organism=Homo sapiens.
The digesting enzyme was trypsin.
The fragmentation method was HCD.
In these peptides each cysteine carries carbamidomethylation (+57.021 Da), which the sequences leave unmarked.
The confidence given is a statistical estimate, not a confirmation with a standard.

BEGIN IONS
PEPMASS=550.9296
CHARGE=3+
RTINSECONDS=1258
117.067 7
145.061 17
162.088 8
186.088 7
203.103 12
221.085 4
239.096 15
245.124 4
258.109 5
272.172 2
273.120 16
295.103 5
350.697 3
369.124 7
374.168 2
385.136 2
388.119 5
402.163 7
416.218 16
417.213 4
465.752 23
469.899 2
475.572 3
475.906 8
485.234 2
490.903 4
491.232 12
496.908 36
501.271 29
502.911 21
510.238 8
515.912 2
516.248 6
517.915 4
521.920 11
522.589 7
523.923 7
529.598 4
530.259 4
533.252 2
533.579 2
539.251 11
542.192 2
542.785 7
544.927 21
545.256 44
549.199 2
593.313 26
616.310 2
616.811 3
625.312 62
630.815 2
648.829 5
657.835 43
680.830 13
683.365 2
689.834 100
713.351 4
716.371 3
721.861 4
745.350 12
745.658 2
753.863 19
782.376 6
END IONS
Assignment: SGQEM[+15.9949]TAVMQSGRPR
Confidence: almost certain
Alternatives: none
PTMs: oxidation on M5
Matched intensity: 73%
Cleavages seen: 10 of 14
Peak labels: a2 117.07; b2 145.06; internal GQ 186.09; a3 245.12; internal QE 258.11; y2 272.17; b3 273.12; y6++ 350.70; a4 374.17; b4-NH3 385.14; b4 402.16; y7++ 416.22; y8++ 465.75; y9++ 501.27; y13+++ 502.91; y14+++ 521.92; precursor-CH4SO+++ 529.60; y10-H2O++ 542.79; precursor-H2O+++ 544.93; precursor-NH3+++ 545.26; b5 549.20; y11-CH4SO++ 593.31; y11-H2O++ 616.31; y11++ 625.31; y12-CH4SO++ 657.84; y12-H2O++ 680.83; y6-NH3 683.37; y12++ 689.83; y13-CH4SO++ 721.86; y13-NH3++ 745.35; y13++ 753.86; y14++ 782.38